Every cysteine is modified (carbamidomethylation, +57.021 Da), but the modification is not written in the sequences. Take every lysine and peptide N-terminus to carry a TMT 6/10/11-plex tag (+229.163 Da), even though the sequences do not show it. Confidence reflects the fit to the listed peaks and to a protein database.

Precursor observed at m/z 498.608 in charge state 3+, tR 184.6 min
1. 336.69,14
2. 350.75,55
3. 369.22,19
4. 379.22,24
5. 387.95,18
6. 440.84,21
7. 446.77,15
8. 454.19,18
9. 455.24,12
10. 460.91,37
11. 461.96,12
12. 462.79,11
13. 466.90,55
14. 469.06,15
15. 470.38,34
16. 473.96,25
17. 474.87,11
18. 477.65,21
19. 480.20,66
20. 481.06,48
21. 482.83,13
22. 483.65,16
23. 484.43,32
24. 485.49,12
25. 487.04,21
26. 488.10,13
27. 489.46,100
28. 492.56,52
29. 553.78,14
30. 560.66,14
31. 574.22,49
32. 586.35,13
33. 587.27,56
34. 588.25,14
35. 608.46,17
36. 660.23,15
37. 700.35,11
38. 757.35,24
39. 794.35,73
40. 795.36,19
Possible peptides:
1. PM[Oxidation]ILGYWNVR: confident
Chemical formula: C67[13C]4H109N16[15N]O16S
Calculated mass: 1492.8063 Da
Intensity explained: 38%
Backbone bonds with an ion: 6 of 9
Precursor neutral mass: 1492.802 Da
Fragment matches:
369.22 y5 2+
379.22 b5 2+
454.19 y7 2+
460.91 b6 2+
492.56 prec-H2O 3+
553.78 b7 2+
574.22 y4
587.27 b3
588.25 b3 isotope
660.23 b9 2+
700.35 b4
757.35 b5
794.35 y6
795.36 y6 isotope

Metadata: The origin of the sample is Rattus norvegicus. Experimental condition: strain: Han Wistar (RjHan:WI); time: 12 weeks on diet; diet: CDAA and CSAA animals mixed in one TMT plex. Enzyme used for proteolysis: trypsin. The instrument in this experiment was Orbitrap Fusion Lumos; ions were fragmented by CID. Fragment masses are of low resolution, good to about 0.5 m/z.